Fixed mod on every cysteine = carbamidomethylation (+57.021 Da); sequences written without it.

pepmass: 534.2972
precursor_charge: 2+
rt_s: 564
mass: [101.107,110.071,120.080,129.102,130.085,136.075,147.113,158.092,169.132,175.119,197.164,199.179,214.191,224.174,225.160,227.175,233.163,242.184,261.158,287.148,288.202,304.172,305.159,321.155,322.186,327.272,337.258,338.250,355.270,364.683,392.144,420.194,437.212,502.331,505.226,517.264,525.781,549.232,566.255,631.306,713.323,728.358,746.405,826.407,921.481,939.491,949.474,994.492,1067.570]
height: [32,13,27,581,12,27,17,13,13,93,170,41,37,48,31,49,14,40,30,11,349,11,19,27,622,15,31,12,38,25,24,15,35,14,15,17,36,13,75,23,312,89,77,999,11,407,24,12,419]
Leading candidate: KILFEDFR (99%)
Monoisotopic mass: 1066.5811 Da
Bonds covered: 7 of 7
Observed mass: 1066.580 Da
Order taken from the database: none
Fragment annotation: 175.119: y(1) +R; 322.186: y(2) +F; 437.212: y(3) +D; 566.255: y(4) +E; 713.323: y(5) +F; 826.407: y(6) +L; 939.491: y(7) +I; 242.184: b(2) +KI; 355.270: b(3) +L; 746.405: b(6) +FED; 158.092: y(1)-NH3; 305.159: y(2)-NH3; 549.232: y(4)-NH3; 921.481: y(7)-H2O; 224.174: b(2)-H2O; 225.160: b(2)-NH3; 337.258: b(3)-H2O; 101.107: a(1); 214.191: a(2); 327.272: a(3); 525.781: p-NH3++; 199.179: IL-CO internal; 227.175: IL internal; 233.163: LF-CO internal; 261.158: LF internal; 392.144: FED internal; 505.226: LFED internal; 120.080: immonium F

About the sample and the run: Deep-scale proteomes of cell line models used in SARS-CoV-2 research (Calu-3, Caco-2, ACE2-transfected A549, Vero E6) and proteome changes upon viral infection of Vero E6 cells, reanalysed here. Digestion was done with trypsin. Note that the instrument was Orbitrap Fusion Lumos.